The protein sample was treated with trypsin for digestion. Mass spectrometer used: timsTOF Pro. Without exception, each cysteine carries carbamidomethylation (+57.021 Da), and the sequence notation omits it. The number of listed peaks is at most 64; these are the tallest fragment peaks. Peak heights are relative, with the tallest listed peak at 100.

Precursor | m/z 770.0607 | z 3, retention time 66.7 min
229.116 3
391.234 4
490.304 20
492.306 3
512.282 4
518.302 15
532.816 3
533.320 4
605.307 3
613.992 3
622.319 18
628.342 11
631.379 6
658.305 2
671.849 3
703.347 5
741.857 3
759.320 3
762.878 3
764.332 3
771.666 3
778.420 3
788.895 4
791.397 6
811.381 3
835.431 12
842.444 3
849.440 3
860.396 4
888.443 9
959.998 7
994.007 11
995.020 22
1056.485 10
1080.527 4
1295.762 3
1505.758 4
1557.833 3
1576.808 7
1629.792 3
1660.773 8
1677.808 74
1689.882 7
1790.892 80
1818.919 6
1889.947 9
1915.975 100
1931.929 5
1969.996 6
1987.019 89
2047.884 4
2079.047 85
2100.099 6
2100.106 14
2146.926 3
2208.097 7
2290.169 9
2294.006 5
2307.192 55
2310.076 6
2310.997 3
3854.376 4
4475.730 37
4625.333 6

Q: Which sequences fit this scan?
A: [Gln->pyro-Glu]-QPIPVLPTVHYNMGGVPTNYK
Probability: 90%

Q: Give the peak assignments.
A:
- 622.319: y5
- 778.420: y7
- 835.431: y8
- 1080.527: y10
- 1677.808: y15
- 1790.892: y16
- 1889.947: y17
- 1987.019: y18
- 994.007: y18++
- 2100.099: y19
- 518.302: b5
- 631.379: b6
- 671.849: b12++
- 1660.773: y15-NH3
- 1969.996: y18-NH3
- 490.304: a5

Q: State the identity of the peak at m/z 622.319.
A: The ion at m/z 622.319 is y5, corresponding to the last 5 residues (PTNYK), charge 1+.

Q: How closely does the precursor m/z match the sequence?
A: Calculation gives m/z 770.0647, hence an error of -5.2 ppm.

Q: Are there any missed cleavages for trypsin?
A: No, none.